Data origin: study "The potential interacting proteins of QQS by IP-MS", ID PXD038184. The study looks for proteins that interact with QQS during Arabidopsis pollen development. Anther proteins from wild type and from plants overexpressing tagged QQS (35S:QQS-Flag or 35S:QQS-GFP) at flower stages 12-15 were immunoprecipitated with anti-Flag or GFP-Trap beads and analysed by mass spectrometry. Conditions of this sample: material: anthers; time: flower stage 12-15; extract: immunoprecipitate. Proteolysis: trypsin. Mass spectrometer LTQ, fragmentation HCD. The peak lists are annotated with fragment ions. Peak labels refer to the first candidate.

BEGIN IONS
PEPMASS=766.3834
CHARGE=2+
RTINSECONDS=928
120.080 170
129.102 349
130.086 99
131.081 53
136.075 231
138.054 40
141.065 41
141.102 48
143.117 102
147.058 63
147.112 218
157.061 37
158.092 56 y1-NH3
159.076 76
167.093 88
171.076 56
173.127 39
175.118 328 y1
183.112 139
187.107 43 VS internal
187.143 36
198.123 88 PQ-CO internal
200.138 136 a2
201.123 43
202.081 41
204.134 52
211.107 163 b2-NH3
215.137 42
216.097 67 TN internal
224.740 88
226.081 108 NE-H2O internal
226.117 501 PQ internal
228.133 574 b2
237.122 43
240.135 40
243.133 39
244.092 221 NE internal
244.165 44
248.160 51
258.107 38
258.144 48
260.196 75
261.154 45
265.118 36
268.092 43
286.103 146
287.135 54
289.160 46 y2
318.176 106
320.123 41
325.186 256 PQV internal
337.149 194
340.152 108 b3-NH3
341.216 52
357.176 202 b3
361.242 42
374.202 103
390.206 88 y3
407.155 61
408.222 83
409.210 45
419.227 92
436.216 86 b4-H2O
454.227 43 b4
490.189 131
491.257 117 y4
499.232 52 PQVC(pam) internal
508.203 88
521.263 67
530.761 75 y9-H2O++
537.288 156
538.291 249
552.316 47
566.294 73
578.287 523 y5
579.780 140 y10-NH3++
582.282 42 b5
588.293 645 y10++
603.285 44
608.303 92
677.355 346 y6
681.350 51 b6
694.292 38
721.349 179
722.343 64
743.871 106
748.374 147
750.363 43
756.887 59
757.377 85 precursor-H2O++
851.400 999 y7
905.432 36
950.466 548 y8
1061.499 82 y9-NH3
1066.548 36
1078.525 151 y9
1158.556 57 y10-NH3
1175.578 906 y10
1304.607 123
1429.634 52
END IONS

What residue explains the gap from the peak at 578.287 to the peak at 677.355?
Peak-to-peak difference 99.068; matches valine (V), residue mass 99.068.

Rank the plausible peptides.
LNEPQVC(pam)VSTTNR
Chance of being right: 90%